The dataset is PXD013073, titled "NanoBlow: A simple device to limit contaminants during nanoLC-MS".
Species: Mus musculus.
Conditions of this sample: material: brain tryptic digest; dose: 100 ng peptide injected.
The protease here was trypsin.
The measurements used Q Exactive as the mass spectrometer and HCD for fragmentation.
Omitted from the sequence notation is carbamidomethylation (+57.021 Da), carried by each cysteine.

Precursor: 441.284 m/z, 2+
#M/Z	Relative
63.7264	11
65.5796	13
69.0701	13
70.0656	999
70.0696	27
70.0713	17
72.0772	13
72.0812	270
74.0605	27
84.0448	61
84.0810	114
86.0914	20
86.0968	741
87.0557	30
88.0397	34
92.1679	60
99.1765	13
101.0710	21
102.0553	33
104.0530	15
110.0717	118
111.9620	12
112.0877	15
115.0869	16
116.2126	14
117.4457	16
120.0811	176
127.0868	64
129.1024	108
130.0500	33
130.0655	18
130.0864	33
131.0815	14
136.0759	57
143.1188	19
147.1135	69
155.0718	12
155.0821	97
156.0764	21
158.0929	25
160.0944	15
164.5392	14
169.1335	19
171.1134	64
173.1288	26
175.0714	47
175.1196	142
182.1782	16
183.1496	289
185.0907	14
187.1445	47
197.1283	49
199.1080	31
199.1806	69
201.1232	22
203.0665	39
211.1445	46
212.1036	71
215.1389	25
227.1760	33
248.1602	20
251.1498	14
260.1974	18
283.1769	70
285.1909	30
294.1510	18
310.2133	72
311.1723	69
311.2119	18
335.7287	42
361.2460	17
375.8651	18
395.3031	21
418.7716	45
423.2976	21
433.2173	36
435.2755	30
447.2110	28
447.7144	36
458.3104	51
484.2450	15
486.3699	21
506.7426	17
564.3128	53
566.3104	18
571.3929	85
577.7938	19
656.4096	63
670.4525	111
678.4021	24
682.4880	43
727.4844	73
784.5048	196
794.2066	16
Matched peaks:
mz,ion
70.0656,immonium P
72.0812,immonium V
86.0968,immonium L/I
112.0877,immonium R-NH3
127.0868,a2
143.1188,int AV-CO
155.0821,b2
158.0929,y1-NH3
171.1134,int AV
175.1196,y1
212.1036,b3
283.1769,a4
311.1723,b4
458.3104,y4
571.3929,y5
727.4844,y7
784.5048,y8
Potential peptides:
1) PGGVLAVLR (secure, 98%)
Modifications: none
From protein: Catechol O-methyltransferase domain-containing protein 1 (Comtd1, Q8BIG7)